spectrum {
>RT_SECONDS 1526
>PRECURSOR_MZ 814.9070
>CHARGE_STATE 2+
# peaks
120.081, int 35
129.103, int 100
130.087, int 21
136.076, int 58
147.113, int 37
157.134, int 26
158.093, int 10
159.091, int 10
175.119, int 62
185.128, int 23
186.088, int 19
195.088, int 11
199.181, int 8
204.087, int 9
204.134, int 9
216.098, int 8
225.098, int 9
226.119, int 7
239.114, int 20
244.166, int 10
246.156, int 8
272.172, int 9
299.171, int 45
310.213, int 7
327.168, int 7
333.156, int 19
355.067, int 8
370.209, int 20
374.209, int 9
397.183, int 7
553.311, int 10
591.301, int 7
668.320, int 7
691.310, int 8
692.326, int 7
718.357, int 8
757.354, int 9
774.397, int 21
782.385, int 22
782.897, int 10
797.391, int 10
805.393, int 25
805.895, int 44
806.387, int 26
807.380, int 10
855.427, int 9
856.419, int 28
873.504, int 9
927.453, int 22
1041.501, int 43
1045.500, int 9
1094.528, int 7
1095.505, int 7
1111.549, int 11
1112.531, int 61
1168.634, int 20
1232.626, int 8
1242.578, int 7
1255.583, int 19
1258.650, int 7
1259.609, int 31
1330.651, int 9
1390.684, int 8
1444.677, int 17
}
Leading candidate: AINAFANASTN[Deamidated]SYKR (strong)
PTMs: deamidation on N11 | Formula: C70H109N21O24 | Precursor mass error: +2.5 ppm | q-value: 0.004
Annotation:
m/z 120.081: immonium F
m/z 136.076: immonium Y
m/z 157.134: a2
m/z 158.093: y1-NH3
m/z 175.119: y1
m/z 185.128: b2
m/z 186.088: internal-NA
m/z 299.171: b3
m/z 333.156: internal-NAF
m/z 370.209: b4
m/z 553.311: y4
m/z 805.895: prec-H2O++
m/z 806.387: prec-NH3++
m/z 856.419: y7
m/z 927.453: y8
m/z 1041.501: y9
m/z 1094.528: y10-H2O
m/z 1095.505: y10-NH3
m/z 1112.531: y10
m/z 1242.578: y11-NH3
m/z 1259.609: y11
m/z 1330.651: y12
m/z 1444.677: y13

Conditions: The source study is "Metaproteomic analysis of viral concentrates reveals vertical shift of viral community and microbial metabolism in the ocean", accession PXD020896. The enzyme used for digestion was trypsin. Precursors were fragmented using HCD; instrument: Q Exactive.